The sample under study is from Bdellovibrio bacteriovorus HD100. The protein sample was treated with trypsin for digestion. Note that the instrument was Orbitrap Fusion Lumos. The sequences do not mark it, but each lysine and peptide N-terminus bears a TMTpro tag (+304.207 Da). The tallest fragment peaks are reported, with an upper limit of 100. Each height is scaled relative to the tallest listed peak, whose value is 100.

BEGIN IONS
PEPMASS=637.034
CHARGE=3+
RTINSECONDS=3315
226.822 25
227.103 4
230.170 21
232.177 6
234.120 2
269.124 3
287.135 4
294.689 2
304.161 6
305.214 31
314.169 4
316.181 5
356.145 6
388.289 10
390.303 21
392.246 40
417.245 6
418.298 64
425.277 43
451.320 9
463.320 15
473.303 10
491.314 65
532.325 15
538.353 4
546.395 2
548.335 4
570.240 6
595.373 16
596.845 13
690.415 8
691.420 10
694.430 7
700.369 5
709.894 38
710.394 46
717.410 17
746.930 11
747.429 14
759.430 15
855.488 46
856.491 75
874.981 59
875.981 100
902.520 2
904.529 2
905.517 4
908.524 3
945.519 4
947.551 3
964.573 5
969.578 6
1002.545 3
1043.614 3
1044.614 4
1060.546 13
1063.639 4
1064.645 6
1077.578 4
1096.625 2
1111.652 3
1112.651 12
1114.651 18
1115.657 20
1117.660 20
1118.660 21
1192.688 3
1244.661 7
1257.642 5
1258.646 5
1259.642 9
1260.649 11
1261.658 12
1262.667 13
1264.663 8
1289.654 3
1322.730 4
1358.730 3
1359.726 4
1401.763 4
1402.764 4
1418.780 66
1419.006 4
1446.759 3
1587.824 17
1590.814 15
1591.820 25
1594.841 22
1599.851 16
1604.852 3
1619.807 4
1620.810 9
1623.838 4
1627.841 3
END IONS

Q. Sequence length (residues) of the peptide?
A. Its length is 11 residues.

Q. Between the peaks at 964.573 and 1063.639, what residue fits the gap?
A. That is a gap of 99.066, so it matches valine (V) (residue mass 99.068).

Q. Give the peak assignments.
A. {"y2 +ER": 304.161, "y3 +I": 417.245, "y4(2+) +K": 425.277, "y5 +D": 964.573, "y6 +V": 1063.639, "y6(2+)": 532.325, "y7 +E": 1192.688, "y7(2+)": 596.845, "y9 +PE": 1418.780, "y9(2+)": 709.894, "y10(2+) +V": 759.430, "b1 +S": 392.246, "b2 +V": 491.314, "b4 +PE": 717.410, "b6 +EV": 945.519, "b7 +D": 1060.546, "b8(2+) +K": 746.930, "y2-NH3": 287.135, "y5-NH3": 947.551, "y9-NH3": 1401.763, "b2-H2O": 473.303, "a2": 463.320, "PEE internal": 356.145, "PEEVD internal": 570.240, "PEEVDK internal": 1002.545, "tag ion": 305.214, "y9(2+) M+1": 710.394, "b8(2+) M+1": 747.429, "y9-NH3 M+1": 1402.764}

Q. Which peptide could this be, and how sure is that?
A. SVPEEVDKIER, confident

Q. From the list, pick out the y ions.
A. y2, y3, y4, y5, y6, y7, y9 and y10.

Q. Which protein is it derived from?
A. Chaperone protein ClpB (clpB, Q6MIV0), residues 403 to 413.

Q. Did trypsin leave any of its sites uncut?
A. The missed-cleavage count is 1, with no cut after K8.

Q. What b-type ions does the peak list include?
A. b1, b2, b4, b6, b7 and b8.